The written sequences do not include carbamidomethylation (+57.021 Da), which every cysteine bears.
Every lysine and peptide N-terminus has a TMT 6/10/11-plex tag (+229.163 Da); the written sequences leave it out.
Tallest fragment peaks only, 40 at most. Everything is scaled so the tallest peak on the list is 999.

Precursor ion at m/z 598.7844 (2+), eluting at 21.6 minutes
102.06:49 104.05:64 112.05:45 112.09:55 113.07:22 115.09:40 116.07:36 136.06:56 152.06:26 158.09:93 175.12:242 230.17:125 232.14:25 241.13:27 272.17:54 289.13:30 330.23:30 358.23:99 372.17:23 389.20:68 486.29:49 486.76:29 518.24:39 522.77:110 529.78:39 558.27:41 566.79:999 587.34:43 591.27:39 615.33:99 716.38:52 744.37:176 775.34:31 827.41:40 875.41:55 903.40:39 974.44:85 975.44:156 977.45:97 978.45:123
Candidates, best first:
1. QQEEMM(ox)R [50%]
2. QQEEM(ox)MR [45%]
The peaks do not settle the modification site.
Protein match: Non-POU domain-containing octamer-binding protein (NONO, Q15233); Location: 358-364; Taxon: Homo sapiens; Precursor neutral mass: 1195.554 Da
Fragment assignments (top candidate): imm(E) 102.06, imm(M) 104.05, imm(R-NH3) 112.09, y1-NH3 158.09, y1 175.12, tag ion 230.17, a1 330.23, b1 358.23, y3-CH4SO 389.20, b2 486.29, y4-CH4SO 518.24, precursor-CH4SO++ 566.79, a3 587.34, b3 615.33, a4 716.38, b4 744.37, y6-CH4SO 775.34, b5 875.41

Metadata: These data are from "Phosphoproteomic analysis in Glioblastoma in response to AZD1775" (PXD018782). Source organism: Homo sapiens. Cleaved with trypsin. Spectra were acquired by HCD fragmentation.